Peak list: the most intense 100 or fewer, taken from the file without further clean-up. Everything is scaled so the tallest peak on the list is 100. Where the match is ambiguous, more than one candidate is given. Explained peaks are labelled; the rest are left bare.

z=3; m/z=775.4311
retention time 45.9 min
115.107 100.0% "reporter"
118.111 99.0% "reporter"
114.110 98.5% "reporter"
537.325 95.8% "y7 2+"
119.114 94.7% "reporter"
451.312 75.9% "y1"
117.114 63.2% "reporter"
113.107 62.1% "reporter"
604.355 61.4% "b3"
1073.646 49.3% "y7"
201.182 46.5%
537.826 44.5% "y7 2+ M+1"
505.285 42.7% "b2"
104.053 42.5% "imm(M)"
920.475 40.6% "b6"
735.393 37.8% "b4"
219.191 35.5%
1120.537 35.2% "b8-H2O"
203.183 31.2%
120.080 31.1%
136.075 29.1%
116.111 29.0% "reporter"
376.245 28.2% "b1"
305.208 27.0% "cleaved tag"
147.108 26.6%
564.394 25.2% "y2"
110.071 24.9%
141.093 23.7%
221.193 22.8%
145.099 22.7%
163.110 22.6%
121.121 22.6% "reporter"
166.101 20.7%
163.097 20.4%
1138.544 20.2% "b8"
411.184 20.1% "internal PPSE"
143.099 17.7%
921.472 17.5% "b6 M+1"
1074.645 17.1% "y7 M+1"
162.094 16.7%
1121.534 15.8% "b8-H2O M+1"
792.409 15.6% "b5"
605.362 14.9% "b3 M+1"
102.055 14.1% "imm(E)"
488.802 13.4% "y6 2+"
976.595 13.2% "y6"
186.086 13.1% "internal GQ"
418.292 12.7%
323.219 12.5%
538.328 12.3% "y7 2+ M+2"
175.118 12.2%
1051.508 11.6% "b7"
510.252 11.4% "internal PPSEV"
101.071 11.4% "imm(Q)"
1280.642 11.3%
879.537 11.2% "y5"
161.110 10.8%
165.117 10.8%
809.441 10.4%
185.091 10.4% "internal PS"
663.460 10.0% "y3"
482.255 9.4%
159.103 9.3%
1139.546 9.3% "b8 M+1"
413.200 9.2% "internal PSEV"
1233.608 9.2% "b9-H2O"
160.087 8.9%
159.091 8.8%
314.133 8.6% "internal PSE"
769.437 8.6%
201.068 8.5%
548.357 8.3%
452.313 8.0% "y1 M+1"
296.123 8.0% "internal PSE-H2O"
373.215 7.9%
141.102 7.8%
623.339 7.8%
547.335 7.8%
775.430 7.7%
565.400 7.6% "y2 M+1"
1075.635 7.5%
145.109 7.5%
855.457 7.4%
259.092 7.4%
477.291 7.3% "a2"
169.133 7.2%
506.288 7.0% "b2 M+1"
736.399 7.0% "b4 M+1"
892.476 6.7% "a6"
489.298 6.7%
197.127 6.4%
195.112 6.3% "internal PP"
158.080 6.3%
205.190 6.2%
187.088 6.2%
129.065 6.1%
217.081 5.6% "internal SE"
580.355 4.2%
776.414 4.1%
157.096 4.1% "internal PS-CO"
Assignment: (itraq8)-AEVMGQMSIPPSEVLK(itraq8) [99%]
PTMs: an iTRAQ 8-plex tag on the N-terminus and an iTRAQ 8-plex tag on K16
Elemental formula: C88[13C]14H174N24[15N]2O30S2
Calculated monoisotopic mass: 2323.2741 Da
Intensity explained: 70%
Cleavages seen: 14 of 15
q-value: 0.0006
Neutral mass: 2323.271 Da
Order taken from the database: S12-E13

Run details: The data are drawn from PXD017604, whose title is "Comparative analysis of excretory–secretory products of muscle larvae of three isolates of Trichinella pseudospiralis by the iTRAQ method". The sample was taken from Trichinella pseudospiralis. For digestion, trypsin was used. The measurements were made on Q Exactive.